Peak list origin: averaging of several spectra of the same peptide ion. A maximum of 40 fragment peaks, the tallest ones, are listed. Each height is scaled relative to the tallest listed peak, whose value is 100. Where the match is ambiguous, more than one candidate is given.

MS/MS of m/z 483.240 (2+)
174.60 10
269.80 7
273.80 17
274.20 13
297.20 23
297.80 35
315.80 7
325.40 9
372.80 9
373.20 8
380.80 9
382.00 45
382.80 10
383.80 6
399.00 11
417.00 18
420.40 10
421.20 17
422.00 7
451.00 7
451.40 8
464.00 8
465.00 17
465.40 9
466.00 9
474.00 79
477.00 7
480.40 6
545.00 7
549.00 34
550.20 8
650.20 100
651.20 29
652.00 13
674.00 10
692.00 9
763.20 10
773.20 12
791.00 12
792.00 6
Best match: DSITQM[Oxidation]VR
Assignment confidence: very high
PTMs: oxidation on M6
Calculated monoisotopic mass: 964.4648 Da
What each peak is: 273.80: y2 +VR; 421.20: y3 +M[Oxidation]; 549.00: y4 +Q; 650.20: y5 +T; 325.40: y5^2; 763.20: y6 +I; 382.00: y6^2; 315.80: b3 +DSI; 417.00: b4 +T; 545.00: b5 +Q; 692.00: b6 +M[Oxidation]; 791.00: b7 +V; 297.80: b3-H2O; 399.00: b4-H2O; 674.00: b6-H2O; 773.20: b7-H2O; 474.00: prec-H2O^2; 651.20: y5 isotope; 792.00: b7 isotope

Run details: Sample from Danio rerio. The fragmentation method was CID. Fragment masses are of low resolution, good to about 0.5 m/z.